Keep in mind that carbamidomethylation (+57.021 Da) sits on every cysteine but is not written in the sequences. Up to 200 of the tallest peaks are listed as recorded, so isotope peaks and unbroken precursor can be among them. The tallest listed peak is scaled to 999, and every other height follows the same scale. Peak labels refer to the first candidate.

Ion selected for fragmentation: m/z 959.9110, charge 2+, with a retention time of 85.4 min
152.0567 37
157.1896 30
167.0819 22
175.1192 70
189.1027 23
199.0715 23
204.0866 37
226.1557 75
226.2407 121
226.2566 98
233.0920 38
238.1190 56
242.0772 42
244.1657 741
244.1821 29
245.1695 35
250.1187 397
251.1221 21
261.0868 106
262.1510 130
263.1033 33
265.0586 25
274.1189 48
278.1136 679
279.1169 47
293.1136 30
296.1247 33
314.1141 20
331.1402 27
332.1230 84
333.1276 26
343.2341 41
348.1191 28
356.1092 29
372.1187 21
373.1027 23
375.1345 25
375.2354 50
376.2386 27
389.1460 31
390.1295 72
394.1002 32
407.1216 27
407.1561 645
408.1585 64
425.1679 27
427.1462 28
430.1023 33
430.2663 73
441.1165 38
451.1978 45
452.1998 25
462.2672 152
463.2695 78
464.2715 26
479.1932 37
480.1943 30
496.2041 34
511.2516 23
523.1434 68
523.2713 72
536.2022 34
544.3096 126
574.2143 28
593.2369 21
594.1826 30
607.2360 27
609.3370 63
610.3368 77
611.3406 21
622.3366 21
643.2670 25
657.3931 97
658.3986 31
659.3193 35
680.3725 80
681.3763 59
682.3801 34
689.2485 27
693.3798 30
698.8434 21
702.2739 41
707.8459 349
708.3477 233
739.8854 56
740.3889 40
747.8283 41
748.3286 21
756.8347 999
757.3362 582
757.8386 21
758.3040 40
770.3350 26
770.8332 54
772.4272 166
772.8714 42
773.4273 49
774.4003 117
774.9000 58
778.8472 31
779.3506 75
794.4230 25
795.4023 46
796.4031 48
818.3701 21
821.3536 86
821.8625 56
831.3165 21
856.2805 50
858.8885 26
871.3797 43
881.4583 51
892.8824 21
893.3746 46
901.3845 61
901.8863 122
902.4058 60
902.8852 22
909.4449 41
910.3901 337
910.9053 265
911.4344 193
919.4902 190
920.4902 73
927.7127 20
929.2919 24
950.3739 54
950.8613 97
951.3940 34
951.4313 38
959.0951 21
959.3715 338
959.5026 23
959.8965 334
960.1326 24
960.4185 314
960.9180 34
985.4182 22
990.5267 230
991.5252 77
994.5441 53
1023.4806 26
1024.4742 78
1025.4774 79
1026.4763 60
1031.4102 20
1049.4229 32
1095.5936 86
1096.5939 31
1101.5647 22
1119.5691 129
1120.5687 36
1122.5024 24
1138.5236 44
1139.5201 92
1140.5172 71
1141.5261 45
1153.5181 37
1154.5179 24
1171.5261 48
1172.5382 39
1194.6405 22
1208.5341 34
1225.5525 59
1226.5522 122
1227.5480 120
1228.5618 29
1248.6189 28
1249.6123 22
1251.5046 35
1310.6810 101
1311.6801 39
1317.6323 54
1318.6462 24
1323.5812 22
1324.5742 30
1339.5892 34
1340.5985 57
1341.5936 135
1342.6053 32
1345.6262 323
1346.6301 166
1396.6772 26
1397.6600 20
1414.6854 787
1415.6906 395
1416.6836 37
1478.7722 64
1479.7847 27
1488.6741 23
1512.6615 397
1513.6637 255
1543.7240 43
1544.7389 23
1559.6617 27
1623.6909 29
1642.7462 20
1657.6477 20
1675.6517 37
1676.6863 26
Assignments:
y13^2: 756.8347
y13-H3PO4: 1414.6854
y2: 244.1657
b2: 278.1136
b3: 407.1561
y13^2 M+1: 757.3362
a2: 250.1187
y13: 1512.6615
y13-H3PO4 M+1: 1415.6906
y13-H3PO4^2: 707.8459
y13 M+1: 1513.6637
y13-H3PO4^2 M+1: 708.3477
y9: 990.5267
y8: 919.4902
y7: 772.4272
y10: 1119.5691
y5: 544.3096
b2-NH3: 261.0868
y6: 657.3931
y14^2: 821.3536
y9 M+1: 991.5252
y2-H2O: 226.1557
y4: 430.2663
y8 M+1: 920.4902
b3-NH3: 390.1295
internal EPS[Phospho]E: 523.1434
b3 M+1: 408.1585
y14^2 M+1: 821.8625
y12-H3PO4: 1317.6323
y7 M+1: 773.4273
b2 M+1: 279.1169
y14-H3PO4: 1543.7240
y13-H2O^2: 747.8283
b6-H3PO4: 702.2739
y3: 343.2341
b14: 1675.6517
y13-H3PO4 M+2: 1416.6836
y10 M+1: 1120.5687
y12-H3PO4^2: 659.3193
y2 M+1: 245.1695
precursor-NH3^2: 951.3940
internal FD: 263.1033
b9-H3PO4: 1049.4229
internal EPS[Phospho]: 394.1002
b3-H2O: 389.1460
y6 M+1: 658.3986
internal PS[Phospho]EEA: 594.1826
internal YE: 293.1136
y14-H2O: 1623.6909
y11: 1248.6189
internal PS[Phospho]: 265.0586
b7: 929.2919
y12-H3PO4 M+1: 1318.6462
y14-H3PO4 M+1: 1544.7389
y10-H2O: 1101.5647
y11 M+1: 1249.6123
y13^2 M+2: 757.8386
a2 M+1: 251.1221
b7-H3PO4: 831.3165
y13-H2O^2 M+1: 748.3286
b14-H2O: 1657.6477
Leading candidate: NYEPS[Phospho]EEAFDINSVPK
Conf.: very high, 99%
Formula: C81H120N19O33P
Theoretical neutral mass: 1917.8034 Da
Explained intensity: 53%
Cleavages seen: 12 of 15
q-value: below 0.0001
Observed mass: 1917.807 Da
Order not fixed by the main ion series: N1-Y2, P4-S5, P15-K16

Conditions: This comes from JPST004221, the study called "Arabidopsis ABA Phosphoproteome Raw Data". Organism(s): Arabidopsis thaliana. Sample details: strain: Col-0; genotype: wild type; material: root; treatment: abscisic acid (ABA); dose: 50 µM; time: 0 min; extract: phosphopeptide enrichment (HAMMOC). Digestion of the proteins employed trypsin. Fragmentation by HCD; spectra measured on Q Exactive.